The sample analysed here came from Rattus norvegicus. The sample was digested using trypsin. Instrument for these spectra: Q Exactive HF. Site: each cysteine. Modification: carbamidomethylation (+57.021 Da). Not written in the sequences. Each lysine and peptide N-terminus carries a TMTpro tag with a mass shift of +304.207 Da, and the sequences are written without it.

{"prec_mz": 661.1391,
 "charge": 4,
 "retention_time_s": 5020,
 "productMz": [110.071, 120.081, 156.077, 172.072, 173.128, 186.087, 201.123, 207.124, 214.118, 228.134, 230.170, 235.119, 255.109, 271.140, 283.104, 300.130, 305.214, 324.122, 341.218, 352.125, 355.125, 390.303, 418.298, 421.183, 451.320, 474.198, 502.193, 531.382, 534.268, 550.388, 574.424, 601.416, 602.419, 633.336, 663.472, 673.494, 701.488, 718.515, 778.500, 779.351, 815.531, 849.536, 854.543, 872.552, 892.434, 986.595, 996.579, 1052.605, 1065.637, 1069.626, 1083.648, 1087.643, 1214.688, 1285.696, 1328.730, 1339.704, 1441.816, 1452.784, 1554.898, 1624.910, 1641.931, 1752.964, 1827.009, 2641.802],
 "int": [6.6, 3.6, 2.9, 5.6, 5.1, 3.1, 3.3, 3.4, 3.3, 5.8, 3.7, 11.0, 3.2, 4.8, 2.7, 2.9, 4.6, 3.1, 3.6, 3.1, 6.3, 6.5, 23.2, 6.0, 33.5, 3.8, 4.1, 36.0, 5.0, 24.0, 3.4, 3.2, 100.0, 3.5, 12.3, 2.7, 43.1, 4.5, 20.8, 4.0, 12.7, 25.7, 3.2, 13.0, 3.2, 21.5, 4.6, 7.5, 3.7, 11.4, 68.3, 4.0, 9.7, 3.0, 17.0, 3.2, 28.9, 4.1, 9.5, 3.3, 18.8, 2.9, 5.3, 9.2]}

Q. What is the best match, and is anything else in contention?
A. ILAVNGQSIINMPHADIVK
Probability: 99%

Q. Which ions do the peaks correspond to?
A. y1 at 451.320 | y2 at 550.388 | y3 at 663.472 | y4 at 778.500 | y5 at 849.536 | y6 at 986.595 | y7 at 1083.648 | y8 at 1214.688 | y9 at 1328.730 | y10 at 1441.816 | y11 at 1554.898 | y12 at 1641.931 | y14 at 1827.009 | b1 at 418.298 | b2 at 531.382 | b3 at 602.419 | b4 at 701.488 | b5 at 815.531 | b6 at 872.552 | b8 at 1087.643 | y7-H2O at 1065.637 | y12-NH3 at 1624.910 | y13-NH3 at 1752.964 | b6-H2O at 854.543 | b8-H2O at 1069.626 | a1 at 390.303 | a3 at 574.424 | a4 at 673.494 | int NG at 172.072 | int SI-CO at 173.128 | int GQ at 186.087 | int SI at 201.123 | int PH-CO at 207.124 | int VN at 214.118 | int IN at 228.134 | int PH at 235.119 | int VNG at 271.140 | int NGQ at 300.130 | int IIN at 341.218 | int PHAD at 421.183 | int PHADI at 534.268 | int PHADIV at 633.336 | imm H at 110.071 | intact tag at 305.214

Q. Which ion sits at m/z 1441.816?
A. At m/z 1441.816: y10, corresponding to the last 10 residues (INMPHADIVK), charge 1+.